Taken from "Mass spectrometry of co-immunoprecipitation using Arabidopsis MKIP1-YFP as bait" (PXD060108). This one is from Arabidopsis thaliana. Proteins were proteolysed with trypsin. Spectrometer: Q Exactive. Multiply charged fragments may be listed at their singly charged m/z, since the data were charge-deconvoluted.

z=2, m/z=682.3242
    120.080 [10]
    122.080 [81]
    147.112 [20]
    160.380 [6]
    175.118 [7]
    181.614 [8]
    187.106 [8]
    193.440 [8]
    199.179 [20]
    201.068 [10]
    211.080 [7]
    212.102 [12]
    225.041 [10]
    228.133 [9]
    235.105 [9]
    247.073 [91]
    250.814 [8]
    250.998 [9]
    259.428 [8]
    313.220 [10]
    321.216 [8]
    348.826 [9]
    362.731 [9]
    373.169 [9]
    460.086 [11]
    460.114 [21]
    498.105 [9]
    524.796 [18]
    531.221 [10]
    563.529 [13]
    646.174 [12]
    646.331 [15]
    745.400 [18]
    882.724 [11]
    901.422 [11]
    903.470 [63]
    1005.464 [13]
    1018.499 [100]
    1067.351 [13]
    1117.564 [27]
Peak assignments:
| m/z | ion |
|---|---|
| 147.112 | y1 |
| 646.331 | y5 |
| 745.400 | y6 |
| 903.470 | y8 |
| 1018.499 | y9 |
| 1117.564 | y10 |
| 247.073 | b2 |
| 228.133 | VQ internal |
| 373.169 | VDSA internal |
Match: MDVDSAVQELEK (confident)
Precursor neutral mass: 1362.634 Da; Residues whose order the peaks leave open: M1-D2, S5-A6, Q8-E11